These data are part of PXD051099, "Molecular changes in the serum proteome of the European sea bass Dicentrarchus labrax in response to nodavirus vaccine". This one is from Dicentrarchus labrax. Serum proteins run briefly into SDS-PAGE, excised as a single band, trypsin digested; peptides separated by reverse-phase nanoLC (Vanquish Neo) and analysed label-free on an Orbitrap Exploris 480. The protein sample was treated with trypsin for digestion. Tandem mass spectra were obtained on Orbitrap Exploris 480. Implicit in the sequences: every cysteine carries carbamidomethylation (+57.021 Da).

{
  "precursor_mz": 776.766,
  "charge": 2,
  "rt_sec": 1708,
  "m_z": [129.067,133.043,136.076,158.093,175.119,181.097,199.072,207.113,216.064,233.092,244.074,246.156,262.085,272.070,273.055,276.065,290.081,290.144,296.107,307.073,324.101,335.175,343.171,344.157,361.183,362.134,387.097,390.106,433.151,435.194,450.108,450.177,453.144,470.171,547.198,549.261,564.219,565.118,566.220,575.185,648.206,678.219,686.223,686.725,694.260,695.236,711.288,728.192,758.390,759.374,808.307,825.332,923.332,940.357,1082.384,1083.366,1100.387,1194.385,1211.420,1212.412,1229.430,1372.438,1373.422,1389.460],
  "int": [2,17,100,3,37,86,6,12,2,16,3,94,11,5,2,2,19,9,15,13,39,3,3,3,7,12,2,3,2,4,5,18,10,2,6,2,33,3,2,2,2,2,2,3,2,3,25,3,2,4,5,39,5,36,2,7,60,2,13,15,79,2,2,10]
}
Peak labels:
mz,ion
175.119,y1
290.144,y2
450.177,y3
564.219,y4
711.288,y5
825.332,y6
940.357,y7
1100.387,y8
1229.430,y9
1389.460,y10
695.236,y10++
324.101,b2
453.144,b3
158.093,y1-NH3
433.151,y3-NH3
547.198,y4-NH3
694.260,y5-NH3
808.307,y6-NH3
923.332,y7-NH3
1082.384,y8-H2O
1083.366,y8-NH3
1211.420,y9-H2O
1212.412,y9-NH3
1372.438,y10-NH3
686.223,y10-H2O++
686.725,y10-NH3++
296.107,a2
262.085,int. CE-CO
272.070,int. CE-H2O
276.065,int. CD
290.081,int. CE
390.106,int. CDN
450.108,int. CEC
133.043,immonium C(cam)
136.076,immonium Y
Peptide call: YCECDNFNCDR
ID confidence: almost certain, 99%
Runners-up: none
Calculated mass: 1551.5177 Da
Matched intensity: 68%
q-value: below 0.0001
Measured neutral mass: 1551.517 Da